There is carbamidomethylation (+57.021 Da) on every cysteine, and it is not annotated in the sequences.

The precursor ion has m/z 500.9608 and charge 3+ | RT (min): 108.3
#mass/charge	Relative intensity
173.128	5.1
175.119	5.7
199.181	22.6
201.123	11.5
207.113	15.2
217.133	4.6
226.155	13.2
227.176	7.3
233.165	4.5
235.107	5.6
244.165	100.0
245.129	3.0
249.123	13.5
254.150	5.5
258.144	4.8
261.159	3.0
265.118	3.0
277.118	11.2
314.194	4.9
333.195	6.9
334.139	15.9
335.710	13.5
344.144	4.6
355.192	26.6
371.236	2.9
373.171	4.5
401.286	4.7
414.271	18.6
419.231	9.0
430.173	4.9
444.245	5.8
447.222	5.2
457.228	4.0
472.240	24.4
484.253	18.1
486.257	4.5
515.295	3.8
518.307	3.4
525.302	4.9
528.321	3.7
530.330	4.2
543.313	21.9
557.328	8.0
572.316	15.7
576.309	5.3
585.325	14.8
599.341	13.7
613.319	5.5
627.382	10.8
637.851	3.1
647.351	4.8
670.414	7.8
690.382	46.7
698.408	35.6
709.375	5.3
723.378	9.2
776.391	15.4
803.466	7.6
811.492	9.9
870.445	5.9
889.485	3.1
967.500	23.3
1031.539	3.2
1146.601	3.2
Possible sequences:
1. IIKEDVIFEGIPK - 0.99
Formula: C71H117N15O20; Calculated monoisotopic mass: 1499.8599 Da; Explained intensity: 58%; Cleavages seen: 8 of 12; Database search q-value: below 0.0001; Protein: GMP synthase [glutamine-hydrolyzing] (guaA, O66601); Taxon: Aquifex aeolicus; Measured neutral mass: 1499.861 Da
Identified fragments: y2 244.165; y4 414.271; y5 543.313; y6 690.382; y7 803.466; y10 1146.601; y11++ 637.851; b2 227.176; b5 599.341; b6 698.408; b7 811.492; y2-H2O 226.155; y5-H2O 525.302; a2 199.181; a6 670.414; int IF-CO 233.165; int FE-CO 249.123; int KE 258.144; int IF 261.159; int FE 277.118; int FEG 334.139; int EDV 344.144; int KED 373.171; int IFEG 447.222; int EDVI 457.228; int KEDV 472.240; int IKED 486.257
Probable second peptide in the scan: YASLVPFFGSEKR, 3+, precursor 500.93. Ions: y1 175.119; b2 235.107; y5 576.309; y6 723.378; y7 870.445; y8 967.500

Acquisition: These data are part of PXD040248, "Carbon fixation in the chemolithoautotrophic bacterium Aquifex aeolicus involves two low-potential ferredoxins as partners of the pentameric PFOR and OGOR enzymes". The material is from Aquifex aeolicus. Experimental condition: strain: VF5; material: cells; medium: SME mineral medium with H2/CO2 and thiosulfate; time: late exponential phase; extract: soluble fraction. Cleaved with trypsin. Note that the data were acquired on Q Exactive with HCD fragmentation.